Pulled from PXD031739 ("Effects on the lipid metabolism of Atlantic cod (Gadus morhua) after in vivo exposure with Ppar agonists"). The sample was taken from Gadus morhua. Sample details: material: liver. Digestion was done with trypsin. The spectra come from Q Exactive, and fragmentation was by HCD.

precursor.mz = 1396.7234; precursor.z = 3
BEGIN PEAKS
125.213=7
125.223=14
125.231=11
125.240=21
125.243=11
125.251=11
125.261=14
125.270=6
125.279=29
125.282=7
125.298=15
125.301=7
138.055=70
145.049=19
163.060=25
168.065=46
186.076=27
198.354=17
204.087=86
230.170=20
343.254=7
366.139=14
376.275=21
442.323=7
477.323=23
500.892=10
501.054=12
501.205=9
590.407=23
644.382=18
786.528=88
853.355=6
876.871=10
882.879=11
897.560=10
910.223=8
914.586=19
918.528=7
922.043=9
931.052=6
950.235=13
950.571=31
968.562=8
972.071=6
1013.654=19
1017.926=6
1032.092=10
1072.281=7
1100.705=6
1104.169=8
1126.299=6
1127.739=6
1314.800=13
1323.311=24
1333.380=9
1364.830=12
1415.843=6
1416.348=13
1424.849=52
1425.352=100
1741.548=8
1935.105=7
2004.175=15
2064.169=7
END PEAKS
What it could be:
1. [TMT6plex]-LVSDK[TMT6plex]VN[Glycan:HexNAc2Hex7]GTFIVQPVLTK[TMT6plex] picked at isotope +2: 90%
Molecular formula: C172[13C]12H308N27[15N]3O77
Calculated monoisotopic mass: 4185.1421 Da
Protein: Lysosome-associated membrane glycoprotein 2-like luminal domain-containing protein (cd68, A0A8C5CIY5)
Taxon: Gadus morhua
Neutral mass: 4187.148 Da (M+2 peak)
Assigned peaks: {"376.275": "y1", "477.323": "y2", "590.407": "y3", "786.528": "y5", "914.586": "y6", "1013.654": "y7", "343.254": "b1", "442.323": "b2", "644.382": "b4", "1100.705": "b6", "897.560": "y6-17", "922.043": "b13-17^2", "138.055": "HexNAc fragment oxonium", "168.065": "HexNAc-2H2O oxonium", "186.076": "HexNAc-H2O oxonium", "204.087": "HexNAc oxonium", "366.139": "HexHexNAc oxonium", "950.235": "Y1^3", "1017.926": "Y2^3", "1323.311": "Y0^2", "1424.849": "Y1^2", "230.170": "whole tag", "950.571": "Y1^3 iso1", "1425.352": "Y1^2 iso1"}